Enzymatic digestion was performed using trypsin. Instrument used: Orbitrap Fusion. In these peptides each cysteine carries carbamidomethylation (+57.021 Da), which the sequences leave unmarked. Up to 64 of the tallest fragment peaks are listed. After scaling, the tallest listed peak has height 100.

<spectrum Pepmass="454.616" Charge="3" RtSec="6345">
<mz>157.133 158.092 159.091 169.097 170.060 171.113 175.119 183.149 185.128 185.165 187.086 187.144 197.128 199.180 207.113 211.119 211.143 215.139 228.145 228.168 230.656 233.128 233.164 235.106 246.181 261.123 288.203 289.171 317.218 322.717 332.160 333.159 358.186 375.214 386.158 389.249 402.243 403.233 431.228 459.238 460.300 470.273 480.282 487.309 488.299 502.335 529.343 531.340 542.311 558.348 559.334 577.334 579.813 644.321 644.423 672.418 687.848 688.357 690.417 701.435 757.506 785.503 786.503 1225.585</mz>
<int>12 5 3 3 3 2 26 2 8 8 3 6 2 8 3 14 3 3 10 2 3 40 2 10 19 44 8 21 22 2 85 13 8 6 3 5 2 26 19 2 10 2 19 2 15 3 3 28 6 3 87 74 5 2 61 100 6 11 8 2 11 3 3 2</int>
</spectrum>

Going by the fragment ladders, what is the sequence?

At charge 3+, a precursor m/z of 454.616 gives a neutral mass of 1360.826 Da.

y ladder (C-terminus first), start = water + proton (19.018):
y2 246.181: +227.163 = a gap consistent with K + V
y3 317.218: +71.037 = A
y4 480.282: +163.064 = Y
y5 577.334: +97.052 = P
y6 690.417: +113.083 = L/I
From the final y ion to the full peptide (MH+): 671.42 = a gap of unknown composition

Reading the b ions from the N-terminus, with a proton (1.007) as the start:
b2 228.145: +227.138 = a gap consistent with A + R, or L/I + N, or Q + V
b3 375.214: +147.069 = F
b4 488.299: +113.085 = L/I
b5 559.334: +71.035 = A
b6 672.418: +113.084 = L/I
b7 785.503: +113.085 = L/I

Putting the steps together: <227.138>FLALLPYA<227.163>. This is not a full sequence. L is written for L/I.

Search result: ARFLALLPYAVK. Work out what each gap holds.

The gap of 227.138 is AR, calculated 227.138.
The gap of 227.163 is VK, calculated 227.163.
Calculated mass 1360.823 Da; observed 1360.826 Da.

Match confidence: very strong, 99%
Fragment matches:
- 157.133: int. LA-CO
- 171.113: int. AV
- 183.149: int. LP-CO
- 185.128: int. LA
- 207.113: int. YA-CO
- 211.119: b2-NH3+
- 211.143: int. LP
- 228.145: b2+
- 233.128: int. PY-CO
- 235.106: int. YA
- 246.181: y2+
- 261.123: int. PY
- 289.171: y5++
- 317.218: y3+
- 332.160: int. PYA
- 358.186: b3-NH3+
- 375.214: b3+
- 431.228: int. PYAV
- 460.300: a4+
- 480.282: y4+
- 488.299: b4+
- 531.340: a5+
- 542.311: b5-NH3+
- 559.334: b5+
- 577.334: y5+
- 644.423: a6+
- 672.418: b6+
- 690.417: y6+
- 757.506: a7+
- 785.503: b7+